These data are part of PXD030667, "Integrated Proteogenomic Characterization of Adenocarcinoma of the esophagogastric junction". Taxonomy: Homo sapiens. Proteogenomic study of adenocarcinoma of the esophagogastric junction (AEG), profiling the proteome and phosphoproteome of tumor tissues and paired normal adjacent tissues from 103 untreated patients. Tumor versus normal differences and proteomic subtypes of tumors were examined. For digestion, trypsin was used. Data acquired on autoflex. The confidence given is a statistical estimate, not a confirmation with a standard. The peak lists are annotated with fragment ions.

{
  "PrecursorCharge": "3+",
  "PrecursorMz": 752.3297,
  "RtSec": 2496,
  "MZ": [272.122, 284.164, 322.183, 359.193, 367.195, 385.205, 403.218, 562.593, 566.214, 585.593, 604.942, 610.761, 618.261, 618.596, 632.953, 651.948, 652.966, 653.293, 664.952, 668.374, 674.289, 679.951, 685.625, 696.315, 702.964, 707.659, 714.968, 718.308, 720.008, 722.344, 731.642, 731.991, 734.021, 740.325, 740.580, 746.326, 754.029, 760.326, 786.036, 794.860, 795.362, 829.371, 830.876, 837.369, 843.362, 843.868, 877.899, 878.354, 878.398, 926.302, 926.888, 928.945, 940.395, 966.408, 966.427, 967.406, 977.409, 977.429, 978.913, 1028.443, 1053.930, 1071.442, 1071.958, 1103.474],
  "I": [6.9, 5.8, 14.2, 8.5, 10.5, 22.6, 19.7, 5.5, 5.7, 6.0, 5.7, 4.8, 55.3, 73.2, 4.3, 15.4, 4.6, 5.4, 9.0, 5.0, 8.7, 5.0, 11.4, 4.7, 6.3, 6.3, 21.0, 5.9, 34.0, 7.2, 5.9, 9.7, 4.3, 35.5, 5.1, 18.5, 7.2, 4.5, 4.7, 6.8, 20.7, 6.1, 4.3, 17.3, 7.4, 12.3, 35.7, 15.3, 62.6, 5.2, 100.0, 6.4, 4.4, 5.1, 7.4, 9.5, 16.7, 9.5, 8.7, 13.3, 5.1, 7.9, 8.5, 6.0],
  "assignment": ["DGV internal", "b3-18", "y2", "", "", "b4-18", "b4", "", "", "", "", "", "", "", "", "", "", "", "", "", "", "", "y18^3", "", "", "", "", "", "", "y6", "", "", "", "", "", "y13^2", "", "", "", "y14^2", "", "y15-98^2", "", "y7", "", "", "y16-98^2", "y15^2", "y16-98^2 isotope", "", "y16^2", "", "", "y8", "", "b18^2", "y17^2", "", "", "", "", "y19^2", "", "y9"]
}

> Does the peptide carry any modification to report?
Reportable modification: yes; phosphorylation on S6.

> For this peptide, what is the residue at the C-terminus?
R = arginine.

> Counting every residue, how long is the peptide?
The peptide has 20 residues.

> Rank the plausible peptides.
1) LSTTPS[+79.9663]PTSSLHEDGVEDFR (85%)
2) LSTTPSPTSS[+79.9663]LHEDGVEDFR (5%)
These differ only in where the modification sits.